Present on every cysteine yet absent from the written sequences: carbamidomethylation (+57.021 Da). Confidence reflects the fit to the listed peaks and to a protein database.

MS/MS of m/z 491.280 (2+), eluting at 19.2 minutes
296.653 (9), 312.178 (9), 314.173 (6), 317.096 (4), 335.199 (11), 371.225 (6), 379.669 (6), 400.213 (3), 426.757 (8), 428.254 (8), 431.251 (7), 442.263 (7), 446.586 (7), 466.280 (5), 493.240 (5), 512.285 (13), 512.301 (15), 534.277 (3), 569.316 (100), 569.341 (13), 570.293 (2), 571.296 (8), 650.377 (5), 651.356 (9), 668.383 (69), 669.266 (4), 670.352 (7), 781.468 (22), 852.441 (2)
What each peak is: {"y2": 312.178, "b3": 314.173, "y8++": 426.757, "y4": 512.301, "y5": 569.316, "y6-H2O": 650.377, "y6-NH3": 651.356, "y6": 668.383, "y7": 781.468}
Top candidate: EAIVGLSHR - 0.99
Mods: none | Elemental formula: C42H72N14O13 | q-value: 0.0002 | Taxon: Caulobacter vibrioides | Precursor neutral mass: 980.545 Da | Order not fixed by the main ion series: L6-S7, H8-R9

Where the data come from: The sample under study is from Caulobacter vibrioides NA1000. Experimental condition: strain: NA1000; medium: PYE. Protease for the digest: trypsin. Spectrometer: timsTOF Pro.